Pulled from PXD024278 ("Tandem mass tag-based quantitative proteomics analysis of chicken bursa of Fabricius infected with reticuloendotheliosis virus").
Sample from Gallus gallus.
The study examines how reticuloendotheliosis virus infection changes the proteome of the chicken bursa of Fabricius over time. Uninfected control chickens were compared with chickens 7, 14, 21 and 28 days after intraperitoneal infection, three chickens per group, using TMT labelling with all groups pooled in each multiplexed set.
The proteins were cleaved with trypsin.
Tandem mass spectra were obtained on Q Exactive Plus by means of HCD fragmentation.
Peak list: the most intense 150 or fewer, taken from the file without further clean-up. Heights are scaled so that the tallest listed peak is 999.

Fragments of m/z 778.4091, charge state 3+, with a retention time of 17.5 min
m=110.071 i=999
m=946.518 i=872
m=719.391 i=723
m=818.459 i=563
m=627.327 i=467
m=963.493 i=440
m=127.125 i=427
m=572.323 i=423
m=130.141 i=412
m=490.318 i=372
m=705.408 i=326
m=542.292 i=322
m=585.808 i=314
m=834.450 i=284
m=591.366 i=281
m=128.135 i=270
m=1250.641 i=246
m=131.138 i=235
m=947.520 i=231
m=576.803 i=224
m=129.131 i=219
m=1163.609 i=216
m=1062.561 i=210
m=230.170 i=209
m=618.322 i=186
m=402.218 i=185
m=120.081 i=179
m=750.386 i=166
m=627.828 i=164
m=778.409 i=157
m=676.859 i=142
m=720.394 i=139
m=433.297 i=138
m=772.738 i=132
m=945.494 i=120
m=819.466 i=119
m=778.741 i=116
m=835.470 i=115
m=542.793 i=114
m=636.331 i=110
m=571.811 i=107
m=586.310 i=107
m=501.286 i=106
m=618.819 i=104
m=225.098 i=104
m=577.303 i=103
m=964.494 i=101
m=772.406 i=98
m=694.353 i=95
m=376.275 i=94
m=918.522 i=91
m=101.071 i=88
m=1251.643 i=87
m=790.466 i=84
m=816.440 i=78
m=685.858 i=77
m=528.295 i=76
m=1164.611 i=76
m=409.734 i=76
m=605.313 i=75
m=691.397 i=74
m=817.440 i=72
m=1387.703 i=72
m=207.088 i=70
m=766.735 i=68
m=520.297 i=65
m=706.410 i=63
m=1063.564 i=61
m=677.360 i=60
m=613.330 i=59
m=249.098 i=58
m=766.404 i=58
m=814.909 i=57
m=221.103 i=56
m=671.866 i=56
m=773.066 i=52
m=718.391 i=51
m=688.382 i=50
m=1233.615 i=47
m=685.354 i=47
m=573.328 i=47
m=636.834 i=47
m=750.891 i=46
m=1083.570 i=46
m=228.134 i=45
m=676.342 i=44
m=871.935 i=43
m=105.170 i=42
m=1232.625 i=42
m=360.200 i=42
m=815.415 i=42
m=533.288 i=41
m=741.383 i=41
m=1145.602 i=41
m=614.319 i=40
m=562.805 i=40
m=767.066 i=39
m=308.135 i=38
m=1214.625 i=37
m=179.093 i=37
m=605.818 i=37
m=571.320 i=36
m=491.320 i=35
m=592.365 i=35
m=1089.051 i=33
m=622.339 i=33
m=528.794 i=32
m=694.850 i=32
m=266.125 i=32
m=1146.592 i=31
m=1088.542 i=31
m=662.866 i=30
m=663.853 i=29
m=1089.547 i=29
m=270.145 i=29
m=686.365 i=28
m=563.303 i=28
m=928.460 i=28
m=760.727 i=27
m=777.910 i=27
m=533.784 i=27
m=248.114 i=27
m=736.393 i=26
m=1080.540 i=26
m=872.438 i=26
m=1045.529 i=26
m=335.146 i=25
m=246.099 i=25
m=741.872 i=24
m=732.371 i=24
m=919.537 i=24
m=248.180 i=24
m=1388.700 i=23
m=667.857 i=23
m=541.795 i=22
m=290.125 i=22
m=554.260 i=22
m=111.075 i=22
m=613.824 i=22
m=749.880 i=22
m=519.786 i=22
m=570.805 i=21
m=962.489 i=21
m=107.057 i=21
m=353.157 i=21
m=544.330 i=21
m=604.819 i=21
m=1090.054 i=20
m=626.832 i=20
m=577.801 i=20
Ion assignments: 376.275 [y1]; 433.297 [y2]; 490.318 [y3]; 591.366 [y4]; 705.408 [y5]; 834.450 [y6]; 963.493 [y7]; 1062.561 [y8]; 1163.609 [y9]; 1250.641 [y10]; 1387.703 [y11]; 694.353 [y11^2]; 402.218 [b2]; 501.286 [b3]; 572.323 [b4]; 719.391 [b5]; 818.459 [b6]; 946.518 [b7]; 1083.570 [b8]; 542.292 [b8^2]; 585.808 [b9^2]; 636.331 [b10^2]; 750.386 [b12^2]; 814.909 [b13^2]; 871.935 [b14^2]; 688.382 [y5-NH3]; 816.440 [y6-H2O]; 1045.529 [y8-NH3]; 1145.602 [y9-H2O]; 1232.625 [y10-H2O]; 1233.615 [y10-NH3]; 685.354 [y11-H2O^2]; 533.288 [b8-H2O^2]; 576.803 [b9-H2O^2]; 627.327 [b10-H2O^2]; 676.859 [b11-H2O^2]; 741.383 [b12-H2O^2]; 741.872 [b12-NH3^2]; 544.330 [a4]; 691.397 [a5]; 790.466 [a6]; 918.522 [a7]; 772.406 [p-H2O^3]; 778.409 [p^3]; 207.088 [int(HS-H2O)]; 225.098 [int(HS)]; 228.134 [int(VQ)]; 266.125 [int(QH)]; 335.146 [int(QHS-H2O)]; 353.157 [int(QHS)]; 101.071 [imm(Q)]; 110.071 [imm(H)]; 120.081 [imm(F)]; 230.170 [tag ion]; 127.125 [reporter ion]; 128.135 [reporter ion]; 129.131 [reporter ion]; 130.141 [reporter ion]; 131.138 [reporter ion]; 111.075 [imm(H) isotope]; 491.320 [y3 isotope]; 542.793 [b8^2 isotope]; 573.328 [b4 isotope]; 577.303 [b9-H2O^2 isotope]; 577.801 [b9-H2O^2 2nd isotope]; 586.310 [b9^2 isotope]; 592.365 [y4 isotope]; 627.828 [b10-H2O^2 isotope]; 636.834 [b10^2 isotope]; 677.360 [b11-H2O^2 isotope]; 685.858 [y11-H2O^2 isotope]; 686.365 [y11-H2O^2 2nd isotope]; 694.850 [y11^2 isotope]; 706.410 [y5 isotope]; 720.394 [b5 isotope]; 750.891 [b12^2 isotope]; 772.738 [p-H2O^3 isotope]; 773.066 [p-H2O^3 2nd isotope]; 778.741 [p^3 isotope]; 815.415 [b13^2 isotope]; 817.440 [y6-H2O isotope]; 819.466 [b6 isotope]; 872.438 [b14^2 isotope]; 947.520 [b7 isotope]; 964.494 [y7 isotope]; 1063.564 [y8 isotope]; 1164.611 [y9 isotope]; 1251.643 [y10 isotope]; 1388.700 [y11 isotope]
Suggested sequence: (tmt)-GDVAFVQHSTVEENTGGK(tmt) 0.99
Modified residues: a TMT 6/10/11-plex tag on the N-terminus and a TMT 6/10/11-plex tag on K18; Error: -0.4 ppm; Backbone bonds with an ion: 16 of 17; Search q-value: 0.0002; Organism: Gallus gallus; Precursor neutral mass: 2332.205 Da